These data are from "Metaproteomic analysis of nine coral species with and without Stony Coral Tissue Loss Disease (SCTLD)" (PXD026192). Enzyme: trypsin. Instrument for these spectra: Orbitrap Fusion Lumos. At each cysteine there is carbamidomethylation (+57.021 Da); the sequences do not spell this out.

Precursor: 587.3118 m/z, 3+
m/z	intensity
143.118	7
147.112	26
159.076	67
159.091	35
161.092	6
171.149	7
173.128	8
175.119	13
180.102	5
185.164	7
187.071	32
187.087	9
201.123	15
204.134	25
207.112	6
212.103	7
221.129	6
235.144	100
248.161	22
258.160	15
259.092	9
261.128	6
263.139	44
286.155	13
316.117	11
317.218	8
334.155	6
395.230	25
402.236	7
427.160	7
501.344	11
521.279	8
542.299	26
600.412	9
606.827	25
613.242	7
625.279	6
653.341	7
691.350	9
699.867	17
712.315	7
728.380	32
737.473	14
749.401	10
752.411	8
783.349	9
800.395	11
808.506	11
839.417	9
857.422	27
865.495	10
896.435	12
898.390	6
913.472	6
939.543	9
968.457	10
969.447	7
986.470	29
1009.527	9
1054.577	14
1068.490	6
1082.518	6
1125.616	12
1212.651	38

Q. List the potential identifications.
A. YVVWSADMAHVALLGK, probability 99%

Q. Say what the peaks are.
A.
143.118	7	?
147.112	26	y1
159.076	67	int SA
159.091	35	Imm-W
161.092	6	?
171.149	7	?
173.128	8	?
175.119	13	?
180.102	5	?
185.164	7	?
187.071	32	?
187.087	9	?
201.123	15	?
204.134	25	y2
207.112	6	?
212.103	7	?
221.129	6	?
235.144	100	a2
248.161	22	?
258.160	15	int VW-CO
259.092	9	?
261.128	6	?
263.139	44	b2
286.155	13	int VW
316.117	11	?
317.218	8	y3
334.155	6	?
395.230	25	?
402.236	7	?
427.160	7	?
501.344	11	y5
521.279	8	?
542.299	26	?
600.412	9	y6
606.827	25	y12 2+
613.242	7	?
625.279	6	?
653.341	7	?
691.350	9	y13-NH3 2+
699.867	17	y13 2+
712.315	7	?
728.380	32	?
737.473	14	y7
749.401	10	y14 2+
752.411	8	?
783.349	9	?
800.395	11	?
808.506	11	y8
839.417	9	?
857.422	27	?
865.495	10	?
896.435	12	?
898.390	6	?
913.472	6	?
939.543	9	y9
968.457	10	?
969.447	7	?
986.470	29	?
1009.527	9	?
1054.577	14	y10
1068.490	6	?
1082.518	6	?
1125.616	12	y11
1212.651	38	y12
Further peaks fit a co-eluting peptide: DAEEWFFTK (2+, m/z 586.77): b2 187.071, y2 248.161, b3 316.117, y3 395.230, y4 542.299, y5 728.380, y6 857.422, y7 986.470